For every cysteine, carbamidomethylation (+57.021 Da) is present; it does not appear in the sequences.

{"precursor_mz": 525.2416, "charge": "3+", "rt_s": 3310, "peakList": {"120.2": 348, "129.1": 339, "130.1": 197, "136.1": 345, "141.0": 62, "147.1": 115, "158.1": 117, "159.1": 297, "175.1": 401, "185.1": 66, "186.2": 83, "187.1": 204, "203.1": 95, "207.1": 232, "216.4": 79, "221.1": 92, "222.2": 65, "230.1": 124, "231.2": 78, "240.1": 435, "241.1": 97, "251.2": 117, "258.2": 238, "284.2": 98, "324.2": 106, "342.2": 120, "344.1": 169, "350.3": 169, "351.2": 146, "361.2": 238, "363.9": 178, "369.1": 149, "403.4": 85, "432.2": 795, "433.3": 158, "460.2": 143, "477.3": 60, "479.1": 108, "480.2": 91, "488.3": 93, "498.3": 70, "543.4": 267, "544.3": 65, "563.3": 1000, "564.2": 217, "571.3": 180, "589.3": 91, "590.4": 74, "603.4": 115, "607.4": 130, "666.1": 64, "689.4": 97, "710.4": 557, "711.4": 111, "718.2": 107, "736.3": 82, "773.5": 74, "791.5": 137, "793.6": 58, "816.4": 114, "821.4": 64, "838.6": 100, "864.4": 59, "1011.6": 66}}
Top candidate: EKYGEEQFMAWR [99%]
Precursor mass error: -0.1 ppm
Explained intensity: 56%
Cleavages seen: 7 of 11
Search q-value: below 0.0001
Protein match: 2,3-bisphosphoglycerate-dependent phosphoglycerate mutase (gpmA, A0QR00)
Species: Mycolicibacterium smegmatis
Precursor neutral mass: 1572.703 Da
Order not shown by the fragments: E1-K2, Y3-E6
Matched peaks: imm(F) (120.2), imm(Y) (136.1), y1-NH3 (158.1), imm(W) (159.1), y1 (175.1), a2 (230.1), b4++ or b2-H2O (240.1), b2 (258.2), y2 (361.2), b6++ (369.1), y3 (432.2), y3 iso1 (433.3), b4-H2O (460.2), y4 (563.3), y4 iso1 (564.2), b5-H2O (589.3), b5 or b10++ (607.4), y5 (710.4), y5 iso1 (711.4), b6 (736.3), y6-NH3 (821.4), b7 (864.4), b8 (1011.6)

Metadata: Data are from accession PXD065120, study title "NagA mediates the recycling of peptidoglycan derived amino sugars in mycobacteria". Organism(s): Mycolicibacterium smegmatis. Experimental condition: material: whole cells; medium: Middlebrook 7H9; time: mid-exponential phase (OD600 0.8); genotype: wild type. The digest was prepared with trypsin. What were the spectra measured on? Orbitrap Fusion. MS2 resolution: low (0.5 m/z tolerance).